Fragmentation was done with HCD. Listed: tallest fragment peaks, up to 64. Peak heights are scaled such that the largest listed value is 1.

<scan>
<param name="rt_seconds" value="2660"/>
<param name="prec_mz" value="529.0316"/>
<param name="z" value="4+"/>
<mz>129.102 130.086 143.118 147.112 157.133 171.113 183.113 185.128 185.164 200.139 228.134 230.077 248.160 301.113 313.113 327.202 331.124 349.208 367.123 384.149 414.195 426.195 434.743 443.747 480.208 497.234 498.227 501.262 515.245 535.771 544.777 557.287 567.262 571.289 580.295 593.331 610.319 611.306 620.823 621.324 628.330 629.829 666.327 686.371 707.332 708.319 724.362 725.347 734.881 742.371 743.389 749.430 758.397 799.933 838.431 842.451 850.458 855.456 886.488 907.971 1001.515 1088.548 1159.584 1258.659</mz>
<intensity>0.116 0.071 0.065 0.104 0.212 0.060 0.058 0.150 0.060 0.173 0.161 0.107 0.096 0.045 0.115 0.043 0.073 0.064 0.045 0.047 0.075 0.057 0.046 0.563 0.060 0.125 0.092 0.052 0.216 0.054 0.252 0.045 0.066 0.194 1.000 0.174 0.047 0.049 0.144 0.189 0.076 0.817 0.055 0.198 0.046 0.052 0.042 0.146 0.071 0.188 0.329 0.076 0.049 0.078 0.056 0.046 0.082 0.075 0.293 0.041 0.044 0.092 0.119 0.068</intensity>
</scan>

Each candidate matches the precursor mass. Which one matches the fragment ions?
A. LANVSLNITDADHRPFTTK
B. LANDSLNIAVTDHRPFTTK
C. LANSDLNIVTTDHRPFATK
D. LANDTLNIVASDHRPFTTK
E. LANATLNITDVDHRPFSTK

The answer is D.

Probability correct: 0.99
Marked peaks:
129.10  y1-H2O
130.09  y1-NH3
143.12  int. VA-CO
147.11  y1
157.13  a2
171.11  int. VA
185.13  b2
200.14  int. LN-CO
228.13  int. LN
230.08  int. ND
248.16  y2
301.11  int. AND
313.11  int. NDT-H2O
327.20  int. NIV
331.12  int. NDT
349.21  y3
414.20  b4
434.74  y7-H2O²⁺
443.75  y7²⁺
497.23  b5-H2O
501.26  y8²⁺
515.25  b5
535.77  y9-H2O²⁺
544.78  y9²⁺
571.29  y10-H2O²⁺
580.30  y10²⁺
593.33  y5
610.32  b6-H2O
611.31  b6-NH3
620.82  y11-H2O²⁺
621.32  y11-H2O²⁺ 13C
628.33  b6
629.83  y11²⁺
686.37  y12²⁺
724.36  b7-H2O
725.35  b7-NH3
734.88  y13-NH3²⁺
742.37  b7
743.39  y13²⁺
749.43  y6
799.93  y14²⁺
838.43  b8-NH3
850.46  y15²⁺
855.46  b8
886.49  y7
907.97  y16²⁺
1001.52  y8
1088.55  y9
1159.58  y10
1258.66  y11